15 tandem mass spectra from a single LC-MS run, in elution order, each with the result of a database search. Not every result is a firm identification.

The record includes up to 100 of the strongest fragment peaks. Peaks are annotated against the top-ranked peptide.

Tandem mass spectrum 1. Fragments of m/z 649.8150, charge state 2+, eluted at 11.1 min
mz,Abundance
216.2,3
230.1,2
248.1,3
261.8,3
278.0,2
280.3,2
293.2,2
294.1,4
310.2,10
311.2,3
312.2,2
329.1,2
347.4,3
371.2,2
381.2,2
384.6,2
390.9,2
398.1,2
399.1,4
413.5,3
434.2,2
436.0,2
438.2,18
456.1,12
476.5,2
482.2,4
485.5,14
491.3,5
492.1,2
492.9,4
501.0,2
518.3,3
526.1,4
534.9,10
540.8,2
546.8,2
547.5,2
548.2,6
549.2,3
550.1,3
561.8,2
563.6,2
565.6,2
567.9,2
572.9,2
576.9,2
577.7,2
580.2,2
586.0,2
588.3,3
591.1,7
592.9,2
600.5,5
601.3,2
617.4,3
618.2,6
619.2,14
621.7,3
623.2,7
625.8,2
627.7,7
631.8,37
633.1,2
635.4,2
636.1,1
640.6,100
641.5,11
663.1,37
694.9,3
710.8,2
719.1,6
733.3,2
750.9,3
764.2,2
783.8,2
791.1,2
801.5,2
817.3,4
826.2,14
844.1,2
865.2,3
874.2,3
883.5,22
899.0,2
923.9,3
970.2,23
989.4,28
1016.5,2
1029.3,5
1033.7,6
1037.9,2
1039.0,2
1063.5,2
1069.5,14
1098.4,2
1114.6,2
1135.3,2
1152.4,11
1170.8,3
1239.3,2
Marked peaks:
m/z 248.1: y2
m/z 398.1: b4-18
m/z 399.1: b4-17
m/z 434.2: y4
m/z 456.1: b5-17
m/z 485.5: y10^2
m/z 491.3: y5
m/z 492.1: y5+i
m/z 548.2: y6
m/z 549.2: y6+i
m/z 618.2: b6-18
m/z 619.2: b6-17
m/z 640.6: p-18^2
m/z 663.1: y7
m/z 733.3: b7-18
m/z 826.2: y8
m/z 883.5: y9
m/z 970.2: y10
m/z 1069.5: y11
m/z 1152.4: b12
Best match: QTVSGYN[Deamidated]GGSVTK, confident
Calculated monoisotopic mass: 1297.6150 Da | Precursor error: +0.3 ppm

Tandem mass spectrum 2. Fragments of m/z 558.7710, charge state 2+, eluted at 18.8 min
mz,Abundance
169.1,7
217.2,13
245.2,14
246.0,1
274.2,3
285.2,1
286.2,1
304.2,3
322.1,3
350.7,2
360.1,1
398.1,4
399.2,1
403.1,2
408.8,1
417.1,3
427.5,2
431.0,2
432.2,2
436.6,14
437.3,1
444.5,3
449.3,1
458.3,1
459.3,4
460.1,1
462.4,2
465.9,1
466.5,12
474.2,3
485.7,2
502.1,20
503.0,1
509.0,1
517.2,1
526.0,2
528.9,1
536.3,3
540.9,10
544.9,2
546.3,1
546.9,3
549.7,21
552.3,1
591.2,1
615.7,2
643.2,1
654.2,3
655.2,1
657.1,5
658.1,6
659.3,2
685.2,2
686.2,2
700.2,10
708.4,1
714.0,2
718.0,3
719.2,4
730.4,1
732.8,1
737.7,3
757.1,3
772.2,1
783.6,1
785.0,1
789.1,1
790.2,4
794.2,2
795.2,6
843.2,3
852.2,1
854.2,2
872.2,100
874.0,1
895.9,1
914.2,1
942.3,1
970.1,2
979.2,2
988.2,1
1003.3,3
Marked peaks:
m/z 217.2: a2
m/z 245.2: b2
m/z 274.2: y2
m/z 417.1: b4
m/z 436.6: y8^2
m/z 474.2: y4
m/z 502.1: y9^2
m/z 549.7: p-18^2
m/z 686.2: a7
m/z 700.2: y6
m/z 714.0: b7
m/z 843.2: b8
m/z 854.2: y8-18
m/z 872.2: y8
m/z 1003.3: y9
Best match: IMN[Deamidated]GPEAEVR, confident
Calculated monoisotopic mass: 1115.5281 Da | Precursor error: -0.6 ppm

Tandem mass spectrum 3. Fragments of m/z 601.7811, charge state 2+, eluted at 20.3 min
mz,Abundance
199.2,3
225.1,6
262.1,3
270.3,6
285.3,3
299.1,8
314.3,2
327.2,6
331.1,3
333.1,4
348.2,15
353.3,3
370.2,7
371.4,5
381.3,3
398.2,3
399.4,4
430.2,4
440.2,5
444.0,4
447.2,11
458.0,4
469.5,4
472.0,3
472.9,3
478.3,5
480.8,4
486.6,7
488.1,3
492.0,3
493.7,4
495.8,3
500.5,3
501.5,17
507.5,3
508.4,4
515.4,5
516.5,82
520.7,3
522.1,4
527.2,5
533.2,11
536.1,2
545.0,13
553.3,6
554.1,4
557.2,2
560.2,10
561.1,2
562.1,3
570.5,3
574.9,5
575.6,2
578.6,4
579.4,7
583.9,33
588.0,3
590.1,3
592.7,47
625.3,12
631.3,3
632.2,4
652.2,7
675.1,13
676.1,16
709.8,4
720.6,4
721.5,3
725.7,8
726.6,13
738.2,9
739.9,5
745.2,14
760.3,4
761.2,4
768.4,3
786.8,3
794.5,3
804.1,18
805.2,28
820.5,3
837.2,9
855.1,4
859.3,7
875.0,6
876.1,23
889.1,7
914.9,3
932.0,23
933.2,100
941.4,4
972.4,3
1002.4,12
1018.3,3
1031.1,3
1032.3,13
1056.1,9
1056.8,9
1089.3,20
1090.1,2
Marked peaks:
m/z 299.1: a4
m/z 327.2: b4
m/z 333.1: y3
m/z 398.2: b5
m/z 516.5: y9^2
m/z 527.2: b6
m/z 545.0: y10^2
m/z 675.1: y5
m/z 804.1: y6
m/z 932.0: y8
Best match: IGVGAENC[Nethylmaleimide]ADK picked at isotope +1, tentative; alternatively IGVGAEN[Deamidated]C[Nethylmaleimide]ADK, tentative

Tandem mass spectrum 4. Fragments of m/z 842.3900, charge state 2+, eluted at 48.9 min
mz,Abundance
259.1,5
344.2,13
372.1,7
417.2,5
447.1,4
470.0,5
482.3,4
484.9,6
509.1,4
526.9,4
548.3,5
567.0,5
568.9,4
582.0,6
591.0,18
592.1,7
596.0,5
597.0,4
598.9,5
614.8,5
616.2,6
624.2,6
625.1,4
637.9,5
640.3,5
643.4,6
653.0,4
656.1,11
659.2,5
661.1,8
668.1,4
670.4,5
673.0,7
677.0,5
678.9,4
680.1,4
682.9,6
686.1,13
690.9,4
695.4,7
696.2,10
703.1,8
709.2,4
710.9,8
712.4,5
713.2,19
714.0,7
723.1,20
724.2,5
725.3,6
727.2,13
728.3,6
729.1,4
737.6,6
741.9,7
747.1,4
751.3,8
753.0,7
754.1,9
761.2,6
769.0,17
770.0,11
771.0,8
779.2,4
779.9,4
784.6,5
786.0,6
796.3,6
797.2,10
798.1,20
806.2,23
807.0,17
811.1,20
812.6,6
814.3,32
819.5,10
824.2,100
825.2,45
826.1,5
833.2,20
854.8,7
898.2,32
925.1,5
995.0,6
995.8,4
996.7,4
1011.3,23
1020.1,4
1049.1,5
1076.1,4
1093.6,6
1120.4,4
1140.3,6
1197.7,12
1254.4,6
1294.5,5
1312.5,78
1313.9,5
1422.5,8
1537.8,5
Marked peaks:
m/z 372.1: b4
m/z 470.0: b5-17
m/z 526.9: b6-17
m/z 591.0: y5
m/z 592.1: y5+i
m/z 656.1: b7-17
m/z 673.0: b7
m/z 713.2: y13^2
m/z 754.1: y6
m/z 769.0: b8-17
m/z 786.0: b8
m/z 811.1: y7
m/z 833.2: p-18^2
m/z 898.2: y8
m/z 1011.3: y9
m/z 1140.3: y10
m/z 1294.5: y12-18
m/z 1312.5: y12
m/z 1422.5: b14
Best match: SGNIN[Deamidated]GEISGYTLDDK, confident
Calculated monoisotopic mass: 1682.7635 Da | Precursor error: +1.1 ppm

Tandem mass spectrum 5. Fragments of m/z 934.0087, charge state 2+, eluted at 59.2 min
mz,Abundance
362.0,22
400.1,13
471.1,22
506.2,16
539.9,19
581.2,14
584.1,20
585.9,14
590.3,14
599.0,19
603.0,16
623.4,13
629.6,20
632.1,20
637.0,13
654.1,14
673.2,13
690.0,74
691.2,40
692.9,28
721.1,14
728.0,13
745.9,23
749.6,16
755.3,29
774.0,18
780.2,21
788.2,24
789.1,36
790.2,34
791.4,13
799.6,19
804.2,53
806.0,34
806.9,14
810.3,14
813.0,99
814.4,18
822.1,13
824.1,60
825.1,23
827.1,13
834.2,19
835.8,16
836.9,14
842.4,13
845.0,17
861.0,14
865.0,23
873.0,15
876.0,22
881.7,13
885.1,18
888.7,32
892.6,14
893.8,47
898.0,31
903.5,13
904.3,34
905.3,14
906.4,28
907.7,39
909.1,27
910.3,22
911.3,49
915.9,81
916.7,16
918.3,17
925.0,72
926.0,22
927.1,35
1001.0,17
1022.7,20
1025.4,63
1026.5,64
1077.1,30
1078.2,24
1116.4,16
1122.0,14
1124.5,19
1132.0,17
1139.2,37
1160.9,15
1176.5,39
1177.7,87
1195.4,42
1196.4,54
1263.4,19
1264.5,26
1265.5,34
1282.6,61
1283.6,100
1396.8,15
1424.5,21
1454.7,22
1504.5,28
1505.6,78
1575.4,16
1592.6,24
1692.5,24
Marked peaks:
m/z 362.0: y3
m/z 471.1: b4
m/z 584.1: b5
m/z 603.0: y5
m/z 654.1: b6-17
m/z 673.2: y6-17
m/z 690.0: y6
m/z 691.2: y6+i
m/z 728.0: b7
m/z 755.3: y14^2
m/z 789.1: y7
m/z 1025.4: y9
m/z 1176.5: b11
m/z 1195.4: y11
m/z 1263.4: b12
m/z 1282.6: y12
m/z 1504.5: b14
Best match: LENNLSGLVHVSQISQK picked at isotope +1, tentative; alternatively LEN[Deamidated]NLSGLVHVSQISQK, doubtful

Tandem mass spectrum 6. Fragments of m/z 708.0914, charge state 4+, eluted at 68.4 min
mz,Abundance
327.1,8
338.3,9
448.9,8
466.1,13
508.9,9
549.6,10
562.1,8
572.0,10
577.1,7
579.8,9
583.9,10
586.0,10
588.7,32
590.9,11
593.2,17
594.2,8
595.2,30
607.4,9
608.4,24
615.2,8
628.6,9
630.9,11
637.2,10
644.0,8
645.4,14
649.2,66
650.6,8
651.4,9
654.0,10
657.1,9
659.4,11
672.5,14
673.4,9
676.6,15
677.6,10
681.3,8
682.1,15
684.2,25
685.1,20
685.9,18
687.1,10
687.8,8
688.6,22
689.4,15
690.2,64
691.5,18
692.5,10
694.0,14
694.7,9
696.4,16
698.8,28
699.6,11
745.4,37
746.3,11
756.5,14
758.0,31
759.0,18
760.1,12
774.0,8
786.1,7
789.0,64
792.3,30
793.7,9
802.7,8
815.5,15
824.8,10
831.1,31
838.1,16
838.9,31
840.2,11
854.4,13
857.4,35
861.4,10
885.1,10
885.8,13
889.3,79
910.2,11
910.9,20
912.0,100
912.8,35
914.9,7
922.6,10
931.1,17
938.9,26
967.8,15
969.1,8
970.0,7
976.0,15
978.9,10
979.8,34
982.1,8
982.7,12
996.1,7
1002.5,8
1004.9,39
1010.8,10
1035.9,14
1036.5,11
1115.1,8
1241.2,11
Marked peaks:
m/z 338.3: y2
m/z 466.1: y3
m/z 577.1: y4-18
m/z 595.2: y4
m/z 657.1: b13^2
m/z 745.4: b22^3
m/z 756.5: b16^2
m/z 792.3: b17^2
m/z 831.1: b24^3
m/z 857.4: b18^2
m/z 914.9: b19^2
m/z 979.8: b20^2
Best match: RVHVATYQAASGAGAAAMDELYEQYR picked at isotope +1, confident
Calculated monoisotopic mass: 2827.3348 Da

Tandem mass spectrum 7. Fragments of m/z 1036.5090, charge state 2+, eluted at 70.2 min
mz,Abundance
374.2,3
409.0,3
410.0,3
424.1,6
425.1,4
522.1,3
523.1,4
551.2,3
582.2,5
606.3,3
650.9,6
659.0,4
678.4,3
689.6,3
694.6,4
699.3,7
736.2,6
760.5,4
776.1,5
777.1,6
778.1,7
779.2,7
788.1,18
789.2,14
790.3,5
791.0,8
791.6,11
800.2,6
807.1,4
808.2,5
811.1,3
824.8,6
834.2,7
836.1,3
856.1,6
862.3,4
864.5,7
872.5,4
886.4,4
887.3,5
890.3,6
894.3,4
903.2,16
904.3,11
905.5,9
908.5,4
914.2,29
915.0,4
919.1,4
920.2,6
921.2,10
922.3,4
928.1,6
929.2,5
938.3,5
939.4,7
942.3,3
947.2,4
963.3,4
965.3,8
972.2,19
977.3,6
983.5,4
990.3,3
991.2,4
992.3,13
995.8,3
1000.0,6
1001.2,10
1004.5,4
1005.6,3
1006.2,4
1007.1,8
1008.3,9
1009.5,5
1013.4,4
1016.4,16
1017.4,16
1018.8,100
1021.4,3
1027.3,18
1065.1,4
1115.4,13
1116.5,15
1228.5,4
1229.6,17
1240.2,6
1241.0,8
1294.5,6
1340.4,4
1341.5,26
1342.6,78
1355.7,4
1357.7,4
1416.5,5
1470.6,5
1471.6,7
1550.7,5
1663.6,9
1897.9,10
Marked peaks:
m/z 409.0: y3
m/z 522.1: y4
m/z 788.1: y6
m/z 903.2: y7
m/z 904.3: y7+i
m/z 914.2: y15^2
m/z 938.3: b8-18
m/z 939.4: b8-17
m/z 1016.4: y8
m/z 1115.4: y9
m/z 1228.5: y10
m/z 1470.6: y12
Best match: EDVEQNQLVLDHEIFSR picked at isotope +1, fairly confident
Calculated monoisotopic mass: 2070.0018 Da

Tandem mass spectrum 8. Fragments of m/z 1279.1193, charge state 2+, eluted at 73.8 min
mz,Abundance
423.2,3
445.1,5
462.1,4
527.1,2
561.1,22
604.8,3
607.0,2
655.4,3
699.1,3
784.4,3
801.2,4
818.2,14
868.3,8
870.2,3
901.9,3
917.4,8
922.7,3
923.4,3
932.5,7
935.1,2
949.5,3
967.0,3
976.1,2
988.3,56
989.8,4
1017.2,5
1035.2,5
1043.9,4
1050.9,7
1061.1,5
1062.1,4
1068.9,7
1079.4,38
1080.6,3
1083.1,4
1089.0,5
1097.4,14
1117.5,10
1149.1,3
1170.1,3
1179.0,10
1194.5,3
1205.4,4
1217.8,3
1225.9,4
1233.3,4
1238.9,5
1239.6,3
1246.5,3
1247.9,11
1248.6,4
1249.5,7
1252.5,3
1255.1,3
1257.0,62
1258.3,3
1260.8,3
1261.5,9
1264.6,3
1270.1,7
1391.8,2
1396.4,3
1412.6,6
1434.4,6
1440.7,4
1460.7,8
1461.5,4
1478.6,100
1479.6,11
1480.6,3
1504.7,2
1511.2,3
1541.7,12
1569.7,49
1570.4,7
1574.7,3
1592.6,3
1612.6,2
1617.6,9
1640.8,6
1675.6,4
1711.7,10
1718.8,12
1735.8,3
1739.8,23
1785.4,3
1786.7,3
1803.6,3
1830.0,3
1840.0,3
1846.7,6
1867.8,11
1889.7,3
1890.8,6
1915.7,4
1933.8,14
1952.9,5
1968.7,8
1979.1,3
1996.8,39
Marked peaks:
m/z 445.1: y4-17
m/z 462.1: y4
m/z 561.1: y5
m/z 801.2: y7-17
m/z 818.2: y7
m/z 868.3: y15^2
m/z 917.4: y8
m/z 923.4: b8
m/z 932.5: y16^2
m/z 988.3: y9
m/z 1068.9: y18^2
m/z 1079.4: b9
m/z 1097.4: y19^2
m/z 1117.5: y10
m/z 1179.0: y20^2
m/z 1270.1: p-18^2
m/z 1412.6: a12
m/z 1440.7: b12
m/z 1460.7: y13-18
m/z 1461.5: y13-18+i
m/z 1478.6: y13
m/z 1479.6: y13+i
m/z 1541.7: a13
m/z 1569.7: b13
m/z 1617.6: y14-17
m/z 1711.7: a15
m/z 1718.8: y15-17
m/z 1735.8: y15
m/z 1739.8: b15
m/z 1867.8: b16
m/z 1933.8: y17-17
m/z 1996.8: b17
Best match: SLYGWSQTRPTYEAVQEVTGER, confident
Calculated monoisotopic mass: 2556.2245 Da | Precursor error: -0.2 ppm

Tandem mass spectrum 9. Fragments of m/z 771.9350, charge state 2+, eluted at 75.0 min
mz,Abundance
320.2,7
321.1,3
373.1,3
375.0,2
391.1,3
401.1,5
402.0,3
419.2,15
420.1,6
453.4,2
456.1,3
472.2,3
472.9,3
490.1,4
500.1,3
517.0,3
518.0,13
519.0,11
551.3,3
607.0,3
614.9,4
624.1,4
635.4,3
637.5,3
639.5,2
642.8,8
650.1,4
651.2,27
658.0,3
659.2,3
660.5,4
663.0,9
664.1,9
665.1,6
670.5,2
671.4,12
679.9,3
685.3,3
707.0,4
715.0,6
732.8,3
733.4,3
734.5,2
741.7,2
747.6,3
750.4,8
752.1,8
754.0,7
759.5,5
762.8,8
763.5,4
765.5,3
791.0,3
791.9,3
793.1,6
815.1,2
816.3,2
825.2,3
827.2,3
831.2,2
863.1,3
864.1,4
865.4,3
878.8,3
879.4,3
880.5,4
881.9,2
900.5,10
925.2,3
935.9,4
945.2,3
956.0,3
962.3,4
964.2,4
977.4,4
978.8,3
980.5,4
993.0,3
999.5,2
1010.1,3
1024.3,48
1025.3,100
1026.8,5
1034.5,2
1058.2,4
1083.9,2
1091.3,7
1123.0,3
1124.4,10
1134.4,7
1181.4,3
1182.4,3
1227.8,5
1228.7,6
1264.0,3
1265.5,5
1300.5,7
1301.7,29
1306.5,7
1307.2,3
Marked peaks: no assignments
Best match: no confident match

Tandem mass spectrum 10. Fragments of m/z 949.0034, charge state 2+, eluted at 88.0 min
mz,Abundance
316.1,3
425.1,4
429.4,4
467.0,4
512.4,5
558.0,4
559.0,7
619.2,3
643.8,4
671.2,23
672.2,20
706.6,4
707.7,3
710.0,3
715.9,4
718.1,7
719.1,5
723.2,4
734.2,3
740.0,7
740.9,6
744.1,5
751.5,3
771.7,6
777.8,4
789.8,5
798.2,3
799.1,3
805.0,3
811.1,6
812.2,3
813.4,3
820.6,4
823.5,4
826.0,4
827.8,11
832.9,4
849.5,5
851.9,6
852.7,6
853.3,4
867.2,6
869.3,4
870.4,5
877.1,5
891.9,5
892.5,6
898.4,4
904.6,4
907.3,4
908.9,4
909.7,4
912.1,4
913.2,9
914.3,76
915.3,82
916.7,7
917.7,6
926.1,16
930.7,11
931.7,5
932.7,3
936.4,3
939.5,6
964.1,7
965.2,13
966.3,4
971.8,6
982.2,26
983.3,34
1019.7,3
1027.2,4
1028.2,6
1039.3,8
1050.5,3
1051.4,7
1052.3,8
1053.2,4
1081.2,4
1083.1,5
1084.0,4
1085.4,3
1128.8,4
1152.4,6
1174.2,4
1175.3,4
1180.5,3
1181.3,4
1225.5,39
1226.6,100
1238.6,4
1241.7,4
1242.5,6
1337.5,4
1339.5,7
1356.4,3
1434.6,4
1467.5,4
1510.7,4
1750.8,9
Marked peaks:
m/z 671.2: b6
m/z 734.2: y14^2
m/z 827.8: y16^2
m/z 869.3: b8
m/z 914.3: y9
m/z 982.2: b9
m/z 1051.4: a10
m/z 1225.5: y12
Best match: IEADELPTIPVGNSEALK picked at isotope +1, confident
Calculated monoisotopic mass: 1894.9888 Da

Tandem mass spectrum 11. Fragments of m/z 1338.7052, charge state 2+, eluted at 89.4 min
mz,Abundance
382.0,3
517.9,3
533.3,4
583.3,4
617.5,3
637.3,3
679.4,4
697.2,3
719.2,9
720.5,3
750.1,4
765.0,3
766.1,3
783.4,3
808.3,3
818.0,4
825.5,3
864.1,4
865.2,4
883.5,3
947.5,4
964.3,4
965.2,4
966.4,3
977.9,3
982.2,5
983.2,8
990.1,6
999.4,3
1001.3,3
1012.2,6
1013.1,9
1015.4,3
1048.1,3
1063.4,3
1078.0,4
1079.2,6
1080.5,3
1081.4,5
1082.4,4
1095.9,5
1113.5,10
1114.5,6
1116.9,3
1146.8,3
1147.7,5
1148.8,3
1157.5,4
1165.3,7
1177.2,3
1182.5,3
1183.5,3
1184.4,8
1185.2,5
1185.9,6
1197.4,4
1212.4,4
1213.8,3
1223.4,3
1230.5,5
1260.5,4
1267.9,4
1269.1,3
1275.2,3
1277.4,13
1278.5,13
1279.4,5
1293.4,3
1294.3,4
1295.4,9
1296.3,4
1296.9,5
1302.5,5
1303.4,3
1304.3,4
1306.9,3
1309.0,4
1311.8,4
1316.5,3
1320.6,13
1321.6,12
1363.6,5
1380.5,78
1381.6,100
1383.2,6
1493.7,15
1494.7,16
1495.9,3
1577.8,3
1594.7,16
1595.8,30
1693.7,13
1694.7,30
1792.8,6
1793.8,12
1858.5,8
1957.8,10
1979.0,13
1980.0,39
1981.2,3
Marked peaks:
m/z 382.0: b4
m/z 533.3: y5
m/z 697.2: b7
m/z 719.2: y7
m/z 865.2: b9-18
m/z 964.3: b10-18
m/z 1063.4: b11-18
m/z 1081.4: b11
m/z 1113.5: y11
m/z 1114.5: y11+i
m/z 1165.3: b12-17
m/z 1182.5: b12
m/z 1184.4: y12
m/z 1277.4: b13-18
m/z 1278.5: b13-17
m/z 1279.4: b13-17+i
m/z 1295.4: b13
m/z 1296.3: b13+i
m/z 1363.6: y14-17
m/z 1380.5: y14
m/z 1493.7: y15
m/z 1494.7: y15+i
m/z 1594.7: y16
m/z 1693.7: y17
m/z 1792.8: y18
m/z 1979.0: y20
Best match: GPQVTVDGEVVTLPVATGHVSVTAEGR picked at isotope +1, confident
Calculated monoisotopic mass: 2674.3926 Da | Taxon: Mus musculus

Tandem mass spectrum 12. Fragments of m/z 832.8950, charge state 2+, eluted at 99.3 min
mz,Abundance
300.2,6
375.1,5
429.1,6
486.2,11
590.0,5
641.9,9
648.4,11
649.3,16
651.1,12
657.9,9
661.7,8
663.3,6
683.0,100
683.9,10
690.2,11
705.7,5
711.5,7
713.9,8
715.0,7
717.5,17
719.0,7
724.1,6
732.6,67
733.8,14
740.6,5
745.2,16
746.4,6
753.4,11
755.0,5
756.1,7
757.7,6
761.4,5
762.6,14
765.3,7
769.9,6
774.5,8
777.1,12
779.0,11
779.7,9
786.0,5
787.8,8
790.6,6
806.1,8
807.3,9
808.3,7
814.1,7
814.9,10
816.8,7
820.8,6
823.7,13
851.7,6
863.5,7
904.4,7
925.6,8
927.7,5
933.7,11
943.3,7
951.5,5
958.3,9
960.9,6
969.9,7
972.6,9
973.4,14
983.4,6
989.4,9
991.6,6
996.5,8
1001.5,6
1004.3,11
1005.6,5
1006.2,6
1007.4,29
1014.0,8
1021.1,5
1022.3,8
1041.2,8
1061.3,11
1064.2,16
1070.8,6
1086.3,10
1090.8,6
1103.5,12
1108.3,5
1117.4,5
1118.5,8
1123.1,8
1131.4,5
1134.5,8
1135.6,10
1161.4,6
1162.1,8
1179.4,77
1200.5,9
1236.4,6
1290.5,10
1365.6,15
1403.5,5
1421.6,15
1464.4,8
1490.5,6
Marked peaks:
m/z 300.2: b3
m/z 375.1: y3
m/z 486.2: b4
m/z 651.1: y5
m/z 683.0: y12^2
m/z 732.6: y13^2
m/z 823.7: p-18^2
m/z 943.3: b9
m/z 989.4: y9-18
m/z 996.5: b10-18
m/z 1007.4: y9
m/z 1064.2: y10
m/z 1179.4: y11
m/z 1290.5: b12
m/z 1365.6: y12
m/z 1403.5: b13-18
m/z 1421.6: b13
m/z 1464.4: y13
m/z 1490.5: a14
Best match: TVVWN[Deamidated]GPMGAFEMPK, confident
Calculated monoisotopic mass: 1663.7738 Da | Precursor error: +1.0 ppm

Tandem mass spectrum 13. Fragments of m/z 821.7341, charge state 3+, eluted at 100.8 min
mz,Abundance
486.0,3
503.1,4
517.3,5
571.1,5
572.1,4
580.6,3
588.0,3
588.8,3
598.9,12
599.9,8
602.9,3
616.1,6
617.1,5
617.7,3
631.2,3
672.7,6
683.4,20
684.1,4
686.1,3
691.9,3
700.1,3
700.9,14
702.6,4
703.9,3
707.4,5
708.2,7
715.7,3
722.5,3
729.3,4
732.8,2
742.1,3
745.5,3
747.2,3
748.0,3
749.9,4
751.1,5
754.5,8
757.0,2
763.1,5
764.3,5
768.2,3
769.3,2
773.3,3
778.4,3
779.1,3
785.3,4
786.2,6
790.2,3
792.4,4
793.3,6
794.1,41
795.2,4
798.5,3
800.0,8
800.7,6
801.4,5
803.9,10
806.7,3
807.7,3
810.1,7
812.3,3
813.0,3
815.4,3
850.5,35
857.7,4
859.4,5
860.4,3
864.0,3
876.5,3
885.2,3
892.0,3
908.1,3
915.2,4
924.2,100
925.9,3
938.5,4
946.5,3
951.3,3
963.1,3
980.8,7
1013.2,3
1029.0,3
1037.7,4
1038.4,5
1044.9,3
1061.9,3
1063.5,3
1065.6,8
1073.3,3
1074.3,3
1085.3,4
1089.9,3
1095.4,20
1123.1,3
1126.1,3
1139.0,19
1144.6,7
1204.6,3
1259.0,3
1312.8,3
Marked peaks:
m/z 700.9: y14^2
m/z 793.3: y7
m/z 794.1: y16^2
m/z 850.5: y17^2
m/z 876.5: b7
m/z 924.2: y18^2
m/z 1095.4: y21^2
m/z 1139.0: y22^2
Best match: WSDNIFISVGGGIHSVANDGFNR picked at isotope +1, confident
Calculated monoisotopic mass: 2461.1775 Da

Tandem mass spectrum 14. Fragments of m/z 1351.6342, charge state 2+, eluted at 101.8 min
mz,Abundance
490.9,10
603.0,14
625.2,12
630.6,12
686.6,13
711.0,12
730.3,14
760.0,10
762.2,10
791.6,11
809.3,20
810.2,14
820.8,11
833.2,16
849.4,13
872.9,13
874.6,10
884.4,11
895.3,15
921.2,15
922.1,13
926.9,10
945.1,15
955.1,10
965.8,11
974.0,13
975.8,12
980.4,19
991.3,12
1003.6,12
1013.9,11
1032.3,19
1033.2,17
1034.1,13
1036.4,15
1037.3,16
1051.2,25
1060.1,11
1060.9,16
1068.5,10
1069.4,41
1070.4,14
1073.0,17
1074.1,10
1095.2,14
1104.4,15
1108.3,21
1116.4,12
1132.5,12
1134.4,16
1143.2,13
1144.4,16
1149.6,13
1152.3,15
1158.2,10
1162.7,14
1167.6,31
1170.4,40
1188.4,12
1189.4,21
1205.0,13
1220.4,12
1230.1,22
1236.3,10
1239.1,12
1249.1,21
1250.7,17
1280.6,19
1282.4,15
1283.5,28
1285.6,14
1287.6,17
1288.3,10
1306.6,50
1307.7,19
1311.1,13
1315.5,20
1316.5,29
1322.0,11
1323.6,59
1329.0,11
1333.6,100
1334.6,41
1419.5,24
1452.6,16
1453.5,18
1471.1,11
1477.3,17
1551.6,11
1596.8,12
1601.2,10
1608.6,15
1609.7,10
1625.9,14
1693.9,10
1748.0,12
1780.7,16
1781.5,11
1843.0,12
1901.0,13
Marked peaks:
m/z 1032.3: y19^2
m/z 1036.4: y9
m/z 1132.5: b11-18
m/z 1419.5: b14
m/z 1452.6: y13
m/z 1453.5: y13+i
m/z 1780.7: b17
m/z 1843.0: y17
Best match: GMTYEGYGPHGVAVFVDTLTDNTTR picked at isotope +1, leaning

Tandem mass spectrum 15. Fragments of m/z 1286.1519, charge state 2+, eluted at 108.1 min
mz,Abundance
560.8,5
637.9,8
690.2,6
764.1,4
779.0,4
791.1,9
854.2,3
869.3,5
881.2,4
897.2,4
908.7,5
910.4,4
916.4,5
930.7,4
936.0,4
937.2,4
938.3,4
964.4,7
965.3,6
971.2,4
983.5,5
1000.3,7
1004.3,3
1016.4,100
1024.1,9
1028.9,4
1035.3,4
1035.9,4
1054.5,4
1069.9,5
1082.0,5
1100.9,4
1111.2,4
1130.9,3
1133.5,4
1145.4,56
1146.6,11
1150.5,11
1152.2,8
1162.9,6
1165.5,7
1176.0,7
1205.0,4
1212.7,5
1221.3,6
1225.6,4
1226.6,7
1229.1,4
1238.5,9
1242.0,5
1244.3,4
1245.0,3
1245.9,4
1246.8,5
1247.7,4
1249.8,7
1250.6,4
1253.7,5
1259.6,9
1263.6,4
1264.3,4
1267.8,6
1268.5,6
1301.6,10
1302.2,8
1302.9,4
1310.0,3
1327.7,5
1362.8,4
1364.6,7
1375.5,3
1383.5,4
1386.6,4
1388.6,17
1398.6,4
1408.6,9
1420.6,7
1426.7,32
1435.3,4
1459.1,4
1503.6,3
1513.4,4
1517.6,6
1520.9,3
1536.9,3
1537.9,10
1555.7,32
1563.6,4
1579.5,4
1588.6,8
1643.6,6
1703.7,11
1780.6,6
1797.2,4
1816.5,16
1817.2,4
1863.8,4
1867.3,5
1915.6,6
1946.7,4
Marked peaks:
m/z 690.2: y5
m/z 983.5: b10
m/z 1016.4: y8
m/z 1054.5: b11
m/z 1145.4: y9
m/z 1165.5: b12-18
m/z 1226.6: y10-18
m/z 1301.6: y11
m/z 1388.6: y12
m/z 1408.6: b15-18
m/z 1426.7: b15
m/z 1517.6: y13
m/z 1555.7: b16
m/z 1588.6: y14
m/z 1703.7: y15
m/z 1863.8: b19-18
Best match: VLDGAVTVLDAQ[Deamidated]SGVEPQTETVWR, confident
Calculated monoisotopic mass: 2570.2864 Da | Precursor error: +1.1 ppm

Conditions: Protease: trypsin. MS instrument: Orbitrap Fusion Lumos | fragmentation: CID. Expect fragment mass errors of up to 0.5 m/z.